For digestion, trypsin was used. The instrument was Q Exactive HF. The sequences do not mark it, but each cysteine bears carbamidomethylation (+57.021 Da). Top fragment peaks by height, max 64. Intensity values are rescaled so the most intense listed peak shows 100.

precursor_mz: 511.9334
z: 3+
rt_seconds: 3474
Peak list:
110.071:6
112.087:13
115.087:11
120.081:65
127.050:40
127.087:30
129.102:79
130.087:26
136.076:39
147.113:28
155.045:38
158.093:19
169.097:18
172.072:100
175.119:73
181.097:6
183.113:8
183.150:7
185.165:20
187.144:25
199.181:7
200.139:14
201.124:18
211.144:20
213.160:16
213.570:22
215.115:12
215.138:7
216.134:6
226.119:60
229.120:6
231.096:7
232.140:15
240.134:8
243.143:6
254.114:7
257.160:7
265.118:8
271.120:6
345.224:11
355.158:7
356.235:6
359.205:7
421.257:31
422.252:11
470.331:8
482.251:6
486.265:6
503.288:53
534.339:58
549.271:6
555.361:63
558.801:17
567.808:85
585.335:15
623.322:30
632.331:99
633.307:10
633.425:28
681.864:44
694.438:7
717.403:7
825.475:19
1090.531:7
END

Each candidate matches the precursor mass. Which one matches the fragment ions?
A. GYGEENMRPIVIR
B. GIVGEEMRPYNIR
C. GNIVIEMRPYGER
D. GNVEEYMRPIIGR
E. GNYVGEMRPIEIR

Candidate D, GNVEEYMRPIIGR. Matches among the b and y ions: 1 for A, 1 for B, 4 for C, 10 for D and 3 for E.

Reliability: 99%
Identified fragments: {"112.087": "R-NH3 immonium", "136.076": "Y immonium", "155.045": "b(2)-NH3", "158.093": "y(1)-NH3", "172.072": "b(2)", "175.119": "y(1)", "183.150": "int(PI-CO)", "201.124": "int(VE-CO)", "211.144": "int(PI)", "215.115": "y(2)-NH3", "229.120": "int(VE)", "232.140": "y(2)", "243.143": "a(3)", "254.114": "b(3)-NH3", "345.224": "y(3)", "356.235": "y(6)^2", "503.288": "y(8)^2", "555.361": "y(5)", "558.801": "y(9)-H2O^2", "567.808": "y(9)^2", "623.322": "y(10)-H2O^2", "632.331": "y(10)^2", "681.864": "y(11)^2", "694.438": "y(6)-NH3", "825.475": "y(7)-NH3"}